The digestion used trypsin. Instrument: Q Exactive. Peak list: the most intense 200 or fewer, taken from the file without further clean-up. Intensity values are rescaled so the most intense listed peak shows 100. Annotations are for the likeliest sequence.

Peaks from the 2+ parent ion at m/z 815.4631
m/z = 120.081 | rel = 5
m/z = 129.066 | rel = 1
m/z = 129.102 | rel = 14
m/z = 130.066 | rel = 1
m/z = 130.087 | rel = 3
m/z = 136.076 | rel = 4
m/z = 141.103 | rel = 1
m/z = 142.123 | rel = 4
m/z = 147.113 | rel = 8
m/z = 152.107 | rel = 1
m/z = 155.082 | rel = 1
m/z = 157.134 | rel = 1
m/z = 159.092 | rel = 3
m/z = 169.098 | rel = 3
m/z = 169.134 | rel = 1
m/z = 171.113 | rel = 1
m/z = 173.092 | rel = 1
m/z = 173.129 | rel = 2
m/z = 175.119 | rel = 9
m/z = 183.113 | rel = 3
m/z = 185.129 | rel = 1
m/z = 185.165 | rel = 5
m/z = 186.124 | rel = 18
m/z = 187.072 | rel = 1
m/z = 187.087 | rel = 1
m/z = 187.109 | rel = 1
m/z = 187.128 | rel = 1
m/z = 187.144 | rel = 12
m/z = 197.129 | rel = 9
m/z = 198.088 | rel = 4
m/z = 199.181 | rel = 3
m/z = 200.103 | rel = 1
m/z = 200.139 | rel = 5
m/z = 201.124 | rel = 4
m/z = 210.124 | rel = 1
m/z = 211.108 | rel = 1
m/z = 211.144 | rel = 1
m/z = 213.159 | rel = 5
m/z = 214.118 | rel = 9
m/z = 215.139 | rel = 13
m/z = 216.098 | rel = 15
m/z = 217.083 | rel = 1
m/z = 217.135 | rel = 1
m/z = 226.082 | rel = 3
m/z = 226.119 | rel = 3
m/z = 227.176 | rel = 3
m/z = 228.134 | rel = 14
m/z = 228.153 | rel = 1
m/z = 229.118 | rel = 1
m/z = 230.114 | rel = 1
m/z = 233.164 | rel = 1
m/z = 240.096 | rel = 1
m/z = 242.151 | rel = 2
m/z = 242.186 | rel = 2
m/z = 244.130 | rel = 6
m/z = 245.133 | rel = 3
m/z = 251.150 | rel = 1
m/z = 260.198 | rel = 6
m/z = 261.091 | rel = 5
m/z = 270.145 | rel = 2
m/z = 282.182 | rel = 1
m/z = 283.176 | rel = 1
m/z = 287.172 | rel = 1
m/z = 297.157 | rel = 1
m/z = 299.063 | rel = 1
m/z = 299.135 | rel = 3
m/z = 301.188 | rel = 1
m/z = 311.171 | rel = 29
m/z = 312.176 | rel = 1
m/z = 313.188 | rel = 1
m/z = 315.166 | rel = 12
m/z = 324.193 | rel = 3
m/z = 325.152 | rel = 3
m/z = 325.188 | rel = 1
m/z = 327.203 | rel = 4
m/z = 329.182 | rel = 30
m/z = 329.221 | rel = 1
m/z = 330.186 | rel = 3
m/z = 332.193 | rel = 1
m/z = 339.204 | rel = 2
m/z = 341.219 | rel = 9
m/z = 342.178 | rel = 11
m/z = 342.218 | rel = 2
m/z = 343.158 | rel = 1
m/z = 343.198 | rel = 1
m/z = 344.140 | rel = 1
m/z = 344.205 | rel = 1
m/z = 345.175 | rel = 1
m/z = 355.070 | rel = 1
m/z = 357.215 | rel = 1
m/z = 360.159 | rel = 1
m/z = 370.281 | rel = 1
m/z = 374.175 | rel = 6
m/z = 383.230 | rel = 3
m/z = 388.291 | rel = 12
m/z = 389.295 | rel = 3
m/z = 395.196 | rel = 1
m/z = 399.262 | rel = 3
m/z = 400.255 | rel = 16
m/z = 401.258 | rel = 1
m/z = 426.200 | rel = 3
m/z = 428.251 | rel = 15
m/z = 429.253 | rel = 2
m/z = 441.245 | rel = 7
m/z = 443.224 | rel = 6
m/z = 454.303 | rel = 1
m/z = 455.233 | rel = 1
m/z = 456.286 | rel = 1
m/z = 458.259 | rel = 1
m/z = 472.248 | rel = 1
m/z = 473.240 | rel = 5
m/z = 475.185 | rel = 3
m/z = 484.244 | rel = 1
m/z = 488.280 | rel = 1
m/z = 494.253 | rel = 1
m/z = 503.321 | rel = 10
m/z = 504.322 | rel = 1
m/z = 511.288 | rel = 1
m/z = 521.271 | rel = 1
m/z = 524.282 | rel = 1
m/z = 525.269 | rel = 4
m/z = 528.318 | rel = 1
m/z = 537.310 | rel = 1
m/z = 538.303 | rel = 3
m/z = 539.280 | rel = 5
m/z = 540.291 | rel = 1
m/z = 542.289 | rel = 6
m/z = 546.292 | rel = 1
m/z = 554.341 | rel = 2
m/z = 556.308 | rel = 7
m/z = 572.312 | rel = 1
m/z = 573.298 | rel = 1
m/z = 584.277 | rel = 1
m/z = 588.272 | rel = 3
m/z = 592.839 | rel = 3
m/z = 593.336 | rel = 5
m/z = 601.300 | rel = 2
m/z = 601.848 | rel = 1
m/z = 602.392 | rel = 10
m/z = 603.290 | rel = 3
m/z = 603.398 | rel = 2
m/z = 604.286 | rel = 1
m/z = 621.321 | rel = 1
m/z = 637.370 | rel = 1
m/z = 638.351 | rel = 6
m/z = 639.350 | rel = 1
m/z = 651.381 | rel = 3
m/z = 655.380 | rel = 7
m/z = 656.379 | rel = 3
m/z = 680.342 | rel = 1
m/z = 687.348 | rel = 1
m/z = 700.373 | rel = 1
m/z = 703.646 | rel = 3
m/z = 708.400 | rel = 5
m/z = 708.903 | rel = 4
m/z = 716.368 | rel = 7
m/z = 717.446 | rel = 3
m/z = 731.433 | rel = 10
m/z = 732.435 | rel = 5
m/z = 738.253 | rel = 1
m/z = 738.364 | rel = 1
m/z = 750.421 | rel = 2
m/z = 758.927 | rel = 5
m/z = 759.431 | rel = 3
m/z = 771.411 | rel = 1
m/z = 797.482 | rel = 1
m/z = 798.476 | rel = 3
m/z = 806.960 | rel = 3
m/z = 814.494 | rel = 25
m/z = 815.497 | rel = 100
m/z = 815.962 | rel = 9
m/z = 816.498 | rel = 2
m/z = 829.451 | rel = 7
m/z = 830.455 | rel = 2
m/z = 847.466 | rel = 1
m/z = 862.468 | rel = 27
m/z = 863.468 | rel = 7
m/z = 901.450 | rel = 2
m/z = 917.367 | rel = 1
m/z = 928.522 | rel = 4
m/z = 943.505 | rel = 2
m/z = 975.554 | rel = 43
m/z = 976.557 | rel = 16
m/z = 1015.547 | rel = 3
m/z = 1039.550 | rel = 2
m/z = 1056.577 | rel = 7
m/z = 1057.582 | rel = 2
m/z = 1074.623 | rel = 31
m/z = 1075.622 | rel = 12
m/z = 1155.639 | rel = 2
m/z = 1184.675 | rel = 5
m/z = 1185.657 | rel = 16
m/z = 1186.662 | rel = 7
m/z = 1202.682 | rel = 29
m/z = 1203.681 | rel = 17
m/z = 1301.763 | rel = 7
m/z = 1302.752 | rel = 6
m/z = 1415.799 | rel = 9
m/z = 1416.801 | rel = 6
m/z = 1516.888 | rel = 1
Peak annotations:
147.113 y1
260.198 y2
388.291 y3
503.321 y4
602.392 y5
731.433 y6
862.468 y7
975.554 y8
488.280 y8 2+
1074.623 y9
1202.682 y10
601.848 y10 2+
1301.763 y11
651.381 y11 2+
1415.799 y12
708.400 y12 2+
758.927 y13 2+
215.139 b2
329.182 b3
428.251 b4
556.308 b5
655.380 b6
129.102 y1-H2O
130.087 y1-NH3
242.186 y2-H2O
370.281 y3-H2O
1184.675 y10-H2O
1185.657 y10-NH3
592.839 y10-H2O 2+
593.336 y10-NH3 2+
750.421 y13-NH3 2+
197.129 b2-H2O
311.171 b3-H2O
538.303 b5-H2O
539.280 b5-NH3
637.370 b6-H2O
638.351 b6-NH3
187.144 a2
301.188 a3
400.255 a4
528.318 a5
806.960 precursor-NH3 2+
185.165 internal-VI-CO
186.124 internal-NV-CO
198.088 internal-TN-H2O
200.139 internal-VQ-CO
201.124 internal-EV-CO
211.108 internal-EV-H2O
213.159 internal-VI
214.118 internal-NV
216.098 internal-TN
217.135 internal-IM-CO
228.134 internal-VQ
229.118 internal-EV
244.130 internal-DK
245.133 internal-IM
261.091 internal-ME
297.157 internal-TNV-H2O
315.166 internal-TNV
327.203 internal-VQV
341.219 internal-QVI
342.178 internal-NVQ
343.198 internal-VDK
357.215 internal-DKL
360.159 internal-MEV
374.175 internal-IME
441.245 internal-NVQV
443.224 internal-TNVQ
473.240 internal-VIME
475.185 internal-MEVD
312.176 b3-H2O isotope
330.186 b3 isotope
389.295 y3 isotope
401.258 a4 isotope
429.253 b4 isotope
504.322 y4 isotope
603.398 y5 isotope
639.350 b6-NH3 isotope
656.379 b6 isotope
708.903 y12 2+ isotope
732.435 y6 isotope
759.431 y13 2+ isotope
863.468 y7 isotope
976.557 y8 isotope
1075.622 y9 isotope
1186.662 y10-NH3 isotope
1203.681 y10 isotope
1416.801 y12 isotope
Candidate: ITNVQVIMEVDKLK
Match confidence: confident
Modifications: none; Molecular formula: C72H128N18O22S; Monoisotopic mass: 1628.9171 Da; Precursor mass error: -3.4 ppm; Bonds covered: 13 of 13; Neutral mass: 1628.912 Da